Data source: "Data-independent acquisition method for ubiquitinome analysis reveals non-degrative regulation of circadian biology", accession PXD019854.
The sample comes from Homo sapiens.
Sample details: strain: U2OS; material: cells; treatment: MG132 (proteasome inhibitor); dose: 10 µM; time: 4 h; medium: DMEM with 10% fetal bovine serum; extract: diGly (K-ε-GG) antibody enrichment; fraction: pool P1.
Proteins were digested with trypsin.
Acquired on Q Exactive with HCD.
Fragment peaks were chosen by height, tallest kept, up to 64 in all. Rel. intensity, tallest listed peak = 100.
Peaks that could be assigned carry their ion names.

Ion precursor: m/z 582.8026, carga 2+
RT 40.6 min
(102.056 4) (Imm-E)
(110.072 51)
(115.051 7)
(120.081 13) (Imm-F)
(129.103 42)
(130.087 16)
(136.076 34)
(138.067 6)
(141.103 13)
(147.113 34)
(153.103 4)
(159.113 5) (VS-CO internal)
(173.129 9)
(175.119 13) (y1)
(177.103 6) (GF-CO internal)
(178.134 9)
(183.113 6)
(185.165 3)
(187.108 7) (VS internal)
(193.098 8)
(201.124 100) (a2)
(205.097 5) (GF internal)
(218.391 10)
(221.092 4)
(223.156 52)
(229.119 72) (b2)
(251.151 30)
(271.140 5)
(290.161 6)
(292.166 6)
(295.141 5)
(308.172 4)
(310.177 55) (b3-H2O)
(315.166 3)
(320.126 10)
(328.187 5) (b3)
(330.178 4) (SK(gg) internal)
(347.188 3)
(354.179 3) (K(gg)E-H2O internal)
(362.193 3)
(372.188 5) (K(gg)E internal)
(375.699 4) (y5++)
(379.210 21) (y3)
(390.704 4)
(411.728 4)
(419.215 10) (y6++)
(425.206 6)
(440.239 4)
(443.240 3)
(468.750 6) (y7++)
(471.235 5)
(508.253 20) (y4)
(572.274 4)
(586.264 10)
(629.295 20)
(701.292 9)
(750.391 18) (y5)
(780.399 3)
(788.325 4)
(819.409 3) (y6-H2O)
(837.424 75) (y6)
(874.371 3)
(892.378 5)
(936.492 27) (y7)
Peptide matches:
#1 DLVSK(gg)EGFR (99%)
PTMs: a diglycine remnant of ubiquitin on K5
Elemental formula: C50H81N15O17
Calculated monoisotopic mass: 1163.5935 Da
Precursor mass error: -2.4 ppm
Share of listed intensity explained: 51%
Cleavages seen: 6 of 8
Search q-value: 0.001
Protein match: Galactokinase (GALK1, P51570)
Taxon: Homo sapiens
Neutral mass: 1163.591 Da
Residues the ladder does not order: D1-L2, G7-F8